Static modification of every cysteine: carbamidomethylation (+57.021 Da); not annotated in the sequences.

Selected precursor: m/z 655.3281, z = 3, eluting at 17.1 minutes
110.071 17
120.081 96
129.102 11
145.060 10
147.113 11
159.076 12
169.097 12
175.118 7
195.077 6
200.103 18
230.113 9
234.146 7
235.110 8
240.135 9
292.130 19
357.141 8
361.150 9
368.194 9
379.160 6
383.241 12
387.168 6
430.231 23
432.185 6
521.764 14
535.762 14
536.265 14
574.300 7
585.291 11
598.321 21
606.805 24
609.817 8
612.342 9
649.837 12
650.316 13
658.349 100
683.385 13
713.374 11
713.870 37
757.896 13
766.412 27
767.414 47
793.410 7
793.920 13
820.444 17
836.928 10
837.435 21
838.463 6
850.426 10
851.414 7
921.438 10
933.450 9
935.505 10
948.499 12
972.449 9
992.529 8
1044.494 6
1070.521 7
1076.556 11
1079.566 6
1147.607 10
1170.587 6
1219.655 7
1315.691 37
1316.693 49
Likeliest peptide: SGFSAAQPAAQQHATQHVK
ID confidence: 0.99
Other contenders: none
Molecular formula: C84H130N28O27
Monoisotopic mass: 1962.9660 Da
Precursor error: -1.8 ppm
Explained intensity: 63%
Protein: XRN 5'-3' exonuclease N-terminus protein (TGME49_242830, A0A125YXQ5)
Neutral mass: 1962.962 Da
Residues whose order the peaks leave open: S1-G2, A6-Q7, T15-Q16, H17-V18
Annotation: y12++ = 658.349, Imm-F = 120.081, y12 isotope = 1316.693, y13-NH3++ = 713.870, y12 = 1315.691, b3 = 292.130, internal-AQ = 200.103, Imm-H = 110.071, y7 = 820.444, y6 = 683.385, y14++ = 757.896, y3 = 383.241, internal-PA = 169.097, y12-NH3++ = 649.837, internal-SA = 159.076, y8 = 948.499, y1-H2O = 129.102, y1 = 147.113, y9 = 1076.556, y13-H2O++ = 713.374, y10 = 1147.607, y16++ = 836.928, b2 = 145.060, b4-H2O = 361.150, internal-AAQP = 368.194, internal-TQ = 230.113, y5 = 612.342, internal-PAA = 240.135, y11++ = 609.817, internal-FS = 235.110, y10++ = 574.300, y15++ = 793.410, b4 = 379.160, b5-H2O = 432.185

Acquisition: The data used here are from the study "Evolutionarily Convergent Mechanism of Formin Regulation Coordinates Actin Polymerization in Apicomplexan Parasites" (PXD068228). The biological source of the sample is Toxoplasma gondii ME49. Digestion enzyme: trypsin. The spectra were recorded on Orbitrap Eclipse.